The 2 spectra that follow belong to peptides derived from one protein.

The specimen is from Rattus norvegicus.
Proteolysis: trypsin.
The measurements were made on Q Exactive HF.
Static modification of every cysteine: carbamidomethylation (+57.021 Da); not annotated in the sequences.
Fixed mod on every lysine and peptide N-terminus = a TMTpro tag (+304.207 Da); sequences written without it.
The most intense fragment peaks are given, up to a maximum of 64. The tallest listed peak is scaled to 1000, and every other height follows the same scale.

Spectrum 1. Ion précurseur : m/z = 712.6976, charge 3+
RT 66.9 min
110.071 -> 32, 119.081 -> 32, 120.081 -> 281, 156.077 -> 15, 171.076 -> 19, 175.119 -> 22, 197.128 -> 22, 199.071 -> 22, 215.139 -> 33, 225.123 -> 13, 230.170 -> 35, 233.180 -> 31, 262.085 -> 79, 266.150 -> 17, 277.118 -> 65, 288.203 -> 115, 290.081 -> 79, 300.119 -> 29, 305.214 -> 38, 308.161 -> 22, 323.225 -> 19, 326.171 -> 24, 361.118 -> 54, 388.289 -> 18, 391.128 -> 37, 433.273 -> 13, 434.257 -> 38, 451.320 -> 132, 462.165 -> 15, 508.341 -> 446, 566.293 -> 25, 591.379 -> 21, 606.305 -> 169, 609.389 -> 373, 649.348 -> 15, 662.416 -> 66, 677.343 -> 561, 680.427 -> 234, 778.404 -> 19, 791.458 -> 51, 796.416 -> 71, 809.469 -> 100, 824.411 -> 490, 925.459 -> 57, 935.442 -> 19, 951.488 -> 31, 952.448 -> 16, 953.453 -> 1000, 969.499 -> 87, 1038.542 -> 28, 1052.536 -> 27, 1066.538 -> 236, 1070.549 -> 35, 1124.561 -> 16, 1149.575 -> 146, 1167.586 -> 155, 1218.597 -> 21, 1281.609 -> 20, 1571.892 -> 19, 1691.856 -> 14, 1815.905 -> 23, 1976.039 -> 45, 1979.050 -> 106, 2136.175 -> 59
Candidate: EGDAFELTCEATGK
Match confidence: 0.99
Fragment ions:
120.081 Imm-F
197.128 LT-18 internal
215.139 LT internal
262.085 TC internal
277.118 FE internal
290.081 CE internal
305.214 tag ion
361.118 CEA internal
391.128 TCE internal
434.257 b1
451.320 y1
462.165 TCEA internal
508.341 y2
591.379 y3-18
606.305 b3
609.389 y3
649.348 a4
662.416 y4-18
677.343 b4
680.427 y4
791.458 y5-18
796.416 a5
809.469 y5
824.411 b5
925.459 a6
935.442 b6-18
951.488 y6-18
953.453 b6
969.499 y6
1038.542 a7
1052.536 y7-18
1066.538 b7
1070.549 y7
1149.575 b8-18
1167.586 b8

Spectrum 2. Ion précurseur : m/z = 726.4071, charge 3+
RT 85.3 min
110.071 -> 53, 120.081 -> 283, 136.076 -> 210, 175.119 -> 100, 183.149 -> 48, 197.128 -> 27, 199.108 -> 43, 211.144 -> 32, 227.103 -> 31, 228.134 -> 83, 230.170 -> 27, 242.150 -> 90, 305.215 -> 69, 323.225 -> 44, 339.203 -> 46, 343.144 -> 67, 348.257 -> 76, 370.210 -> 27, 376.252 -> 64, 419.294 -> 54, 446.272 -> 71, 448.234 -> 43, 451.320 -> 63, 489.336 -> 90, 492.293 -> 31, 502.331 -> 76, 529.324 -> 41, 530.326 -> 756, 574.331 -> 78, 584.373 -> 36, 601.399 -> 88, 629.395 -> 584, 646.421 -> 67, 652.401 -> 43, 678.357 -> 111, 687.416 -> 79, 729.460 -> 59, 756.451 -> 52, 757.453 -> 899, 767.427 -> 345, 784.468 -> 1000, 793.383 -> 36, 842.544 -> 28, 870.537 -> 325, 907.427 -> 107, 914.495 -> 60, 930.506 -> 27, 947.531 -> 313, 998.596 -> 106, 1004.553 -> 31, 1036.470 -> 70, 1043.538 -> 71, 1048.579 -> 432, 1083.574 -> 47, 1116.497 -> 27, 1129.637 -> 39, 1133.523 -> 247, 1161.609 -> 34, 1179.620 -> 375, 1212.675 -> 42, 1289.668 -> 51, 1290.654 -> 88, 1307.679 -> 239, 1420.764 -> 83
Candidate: PQVQIQMTYPLQGLTR
Match confidence: 0.99
Fragment ions:
136.076 Imm-Y
175.119 y1
183.149 PL-28 internal
211.144 PL internal
228.134 QV internal
242.150 QI internal
305.215 tag ion
339.203 PLQ internal
370.210 QIQ internal
446.272 y4
502.331 a2
530.326 b2
574.331 y5
601.399 a3
629.395 b3
687.416 y6
729.460 a4
757.453 b4
784.468 y7
842.544 a5
870.537 b5
930.506 y8-17
947.531 y8
998.596 b6
1048.579 y9
1129.637 b7
1161.609 y10-18
1179.620 y10
1212.675 b8-18
1289.668 y11-18
1290.654 y11-17
1307.679 y11
1420.764 y12

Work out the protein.
Cell adhesion molecule 1 (Cadm1, Q6AYP5).

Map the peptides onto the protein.
PQVQIQMTYPLQGLTR (246-261), EGDAFELTCEATGK (262-275).

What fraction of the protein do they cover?
Sequence coverage is 6% (30 of 476 residues).